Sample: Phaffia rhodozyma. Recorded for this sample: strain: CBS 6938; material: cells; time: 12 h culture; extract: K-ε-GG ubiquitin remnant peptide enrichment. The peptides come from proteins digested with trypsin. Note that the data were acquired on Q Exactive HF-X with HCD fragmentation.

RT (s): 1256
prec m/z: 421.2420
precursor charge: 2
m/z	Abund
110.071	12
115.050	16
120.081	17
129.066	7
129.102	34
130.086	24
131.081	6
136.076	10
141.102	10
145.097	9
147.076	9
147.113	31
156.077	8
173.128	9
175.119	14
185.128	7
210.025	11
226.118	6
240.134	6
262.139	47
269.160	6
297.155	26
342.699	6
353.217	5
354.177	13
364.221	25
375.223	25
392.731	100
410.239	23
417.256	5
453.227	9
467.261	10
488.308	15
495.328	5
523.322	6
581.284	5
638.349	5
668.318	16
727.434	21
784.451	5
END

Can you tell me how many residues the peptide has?
9 residues in total.

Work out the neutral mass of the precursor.
Result 840.469 Da; calc: (m/z − 1.00728) × 2.

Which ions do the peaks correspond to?
147.11 [y1 +K], 262.14 [y2 +D], 375.22 [y3 +L], 784.45 [y8], 392.73 [y8²⁺], 129.07 [b2 +GA], 226.12 [b3 +P], 297.16 [b4 +A], 410.24 [b5 +L], 467.26 [b6 +G], 129.10 [y1-H2O], 130.09 [y1-NH3], 269.16 [a4], 185.13 [int. AL], 240.13 [int. APA], 353.22 [int. APAL]

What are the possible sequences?
GAPALGLDK
Estimated confidence: 0.99

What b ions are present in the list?
b2, b3, b4, b5 and b6.

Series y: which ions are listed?
y1, y2, y3 and y8.